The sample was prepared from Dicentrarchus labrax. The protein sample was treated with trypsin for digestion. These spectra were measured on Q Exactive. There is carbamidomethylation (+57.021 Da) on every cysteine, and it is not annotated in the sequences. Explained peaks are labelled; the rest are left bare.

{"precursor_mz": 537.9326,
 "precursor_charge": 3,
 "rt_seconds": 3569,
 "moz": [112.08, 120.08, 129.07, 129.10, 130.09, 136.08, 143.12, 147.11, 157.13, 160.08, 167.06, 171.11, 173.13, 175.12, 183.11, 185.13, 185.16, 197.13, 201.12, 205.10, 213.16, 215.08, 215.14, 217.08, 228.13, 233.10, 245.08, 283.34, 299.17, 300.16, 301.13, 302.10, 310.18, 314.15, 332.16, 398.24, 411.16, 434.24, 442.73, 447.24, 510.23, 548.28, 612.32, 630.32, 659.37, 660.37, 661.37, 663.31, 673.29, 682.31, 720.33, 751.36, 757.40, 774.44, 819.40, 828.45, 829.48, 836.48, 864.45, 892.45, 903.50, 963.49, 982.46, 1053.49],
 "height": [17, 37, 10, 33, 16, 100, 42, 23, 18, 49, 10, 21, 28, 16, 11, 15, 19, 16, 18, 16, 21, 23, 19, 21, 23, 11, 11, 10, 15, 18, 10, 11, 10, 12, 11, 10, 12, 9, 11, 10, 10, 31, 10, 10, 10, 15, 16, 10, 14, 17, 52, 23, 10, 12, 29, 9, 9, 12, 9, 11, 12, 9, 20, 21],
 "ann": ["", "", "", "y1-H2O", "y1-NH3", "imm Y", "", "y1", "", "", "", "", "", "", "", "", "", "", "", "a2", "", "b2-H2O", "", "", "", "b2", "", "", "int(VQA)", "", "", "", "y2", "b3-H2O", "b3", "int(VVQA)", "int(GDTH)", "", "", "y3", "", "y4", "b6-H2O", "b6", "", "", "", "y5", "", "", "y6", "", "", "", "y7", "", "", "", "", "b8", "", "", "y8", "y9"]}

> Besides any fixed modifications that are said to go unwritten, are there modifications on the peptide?
No, none to report.

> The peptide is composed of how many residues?
14 residues.

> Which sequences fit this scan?
MTVVQAYVGDTHYK, probability 99%

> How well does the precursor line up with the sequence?
The calculated m/z is 537.9327, so the error is -0.2 ppm.